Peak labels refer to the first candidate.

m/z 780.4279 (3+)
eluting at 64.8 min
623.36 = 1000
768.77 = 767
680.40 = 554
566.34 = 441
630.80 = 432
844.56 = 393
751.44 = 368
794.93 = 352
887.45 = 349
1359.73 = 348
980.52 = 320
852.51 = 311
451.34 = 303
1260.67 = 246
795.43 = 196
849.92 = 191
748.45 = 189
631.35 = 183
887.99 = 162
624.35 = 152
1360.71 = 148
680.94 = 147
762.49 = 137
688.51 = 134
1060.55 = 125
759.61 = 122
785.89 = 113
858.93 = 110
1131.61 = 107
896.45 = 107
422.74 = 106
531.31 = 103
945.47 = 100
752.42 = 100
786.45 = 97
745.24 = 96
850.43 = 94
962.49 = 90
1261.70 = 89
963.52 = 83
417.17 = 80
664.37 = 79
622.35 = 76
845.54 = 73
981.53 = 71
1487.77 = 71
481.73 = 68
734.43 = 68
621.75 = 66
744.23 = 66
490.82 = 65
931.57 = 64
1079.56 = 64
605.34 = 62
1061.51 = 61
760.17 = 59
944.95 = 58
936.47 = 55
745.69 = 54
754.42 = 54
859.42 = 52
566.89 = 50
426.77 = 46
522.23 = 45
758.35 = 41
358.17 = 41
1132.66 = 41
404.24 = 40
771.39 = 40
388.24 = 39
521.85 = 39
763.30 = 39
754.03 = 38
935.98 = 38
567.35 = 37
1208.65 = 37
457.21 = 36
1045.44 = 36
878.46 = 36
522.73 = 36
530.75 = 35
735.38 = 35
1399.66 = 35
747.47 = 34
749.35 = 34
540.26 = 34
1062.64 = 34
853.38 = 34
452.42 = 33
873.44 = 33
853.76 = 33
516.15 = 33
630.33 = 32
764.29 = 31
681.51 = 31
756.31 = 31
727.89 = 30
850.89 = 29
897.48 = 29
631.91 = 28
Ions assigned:
y1 451.34
y2 566.34
y3 623.36
y4 751.44
y5 852.51
y5(2+) 426.77
y6 980.52
y6(2+) 490.82
y7 1079.56
y7(2+) 540.26
y8 1208.65
y11(2+) 748.45
b1 404.24
b4 688.51
b6 844.56
b6(2+) 422.74
b7 931.57
b8 1060.55
b9 1131.61
b10 1260.67
b10(2+) 630.80
b11 1359.73
b11(2+) 680.40
b12 1487.77
b13(2+) 794.93
b14(2+) 858.93
b15(2+) 887.45
b16(2+) 945.47
y4-NH3 734.43
y6-H2O 962.49
b13-H2O(2+) 785.89
b14-H2O(2+) 849.92
y1 13C 452.42
y3 13C 624.35
y4 13C 752.42
b6 13C 845.54
y5 13C 853.38
y6 13C 981.53
b9 13C 1132.66
b10 13C 1261.70
b11 13C 1360.71
Candidate sequences:
1. (+304.21)-VNGLGVSEAEVQTQGDK(+304.21) (confident, 99%)
Elemental formula: C87[13C]14H169N23[15N]4O35
Mass error: -0.3 ppm
Bonds covered: 13 of 16
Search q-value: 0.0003
Protein: Protein translocase subunit SecD (secD, A0A291Q484)
Neutral mass: 2338.262 Da
Order not fixed by the main ion series: N2-L4, G5-V6

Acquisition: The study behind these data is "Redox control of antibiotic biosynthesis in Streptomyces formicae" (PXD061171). This sample is of Streptomyces formicae origin. Sample details: material: whole-cell biomass; medium: SFM agar; time: 5 days growth. Digestion of the proteins employed trypsin. The fragmentation method was CID, and the measurements were made on Orbitrap Eclipse. The fragment scans are low resolution (about ±0.5 m/z).